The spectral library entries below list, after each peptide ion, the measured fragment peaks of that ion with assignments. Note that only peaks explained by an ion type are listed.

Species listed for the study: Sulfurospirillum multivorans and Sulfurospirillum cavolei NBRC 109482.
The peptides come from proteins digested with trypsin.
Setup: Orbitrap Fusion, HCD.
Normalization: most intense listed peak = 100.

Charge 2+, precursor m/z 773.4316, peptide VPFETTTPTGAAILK
120.081 <34> imm. F
129.102 <48> y_1-18
130.086 <15> y_1-17
147.113 <36> y_1
169.134 <42> a_2
197.128 <60> b_2
260.197 <26> y_2
344.194 <27> b_3
374.171 <47> int PFE
473.240 <27> b_4
475.219 <19> int PFET
511.288 <14> int PTGAAI
714.892 <14> y_14-18^2
723.897 <45> y_14^2
770.478 <100> y_8
871.526 <41> y_9
972.573 <43> y_10
1073.621 <64> y_11
1173.577 <16> b_12
1202.665 <42> y_12
1349.733 <37> y_13
Match probability: 99%

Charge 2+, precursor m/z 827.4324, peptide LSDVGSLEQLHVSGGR
110.071 <13> imm. H
173.128 <14> a_2
175.119 <26> y_1
187.108 <12> int VS
201.123 <19> b_2
202.082 <46> int SGG
240.134 <9> int GSL-18
242.150 <11> int QL
258.145 <10> int GSL
289.162 <23> y_3
298.139 <30> b_3-18
301.151 <16> int VSGG
316.150 <64> b_3
359.156 <13> int SDVG
376.194 <86> y_4
475.262 <46> y_5
541.262 <12> b_6-18
548.299 <10> y_10^2
559.272 <8> b_6
591.816 <12> y_11^2
612.321 <78> y_6
620.327 <27> y_12^2
669.861 <38> y_13^2
725.406 <39> y_7
727.373 <20> y_14^2
770.889 <24> y_15^2
818.426 <19> parent-18^2
853.464 <53> y_8
929.458 <8> b_9
982.507 <70> y_9
1042.542 <10> b_10
1095.591 <43> y_10
1179.600 <20> b_11
1182.624 <30> y_11
1239.645 <100> y_12
1278.671 <14> b_12
1338.715 <9> y_13
Match probability: 99%

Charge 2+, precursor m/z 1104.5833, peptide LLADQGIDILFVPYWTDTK
120.081 <41> imm. F
129.102 <51> y_1-18
136.076 <69> imm. Y
147.113 <32> y_1
199.180 <20> a_2
227.175 <18> b_2
650.313 <11> y_5
826.431 <18> b_8
910.432 <100> y_7
1009.500 <25> y_8
1156.569 <26> y_9
1269.649 <23> y_10
1497.764 <13> y_12
Match probability: 99%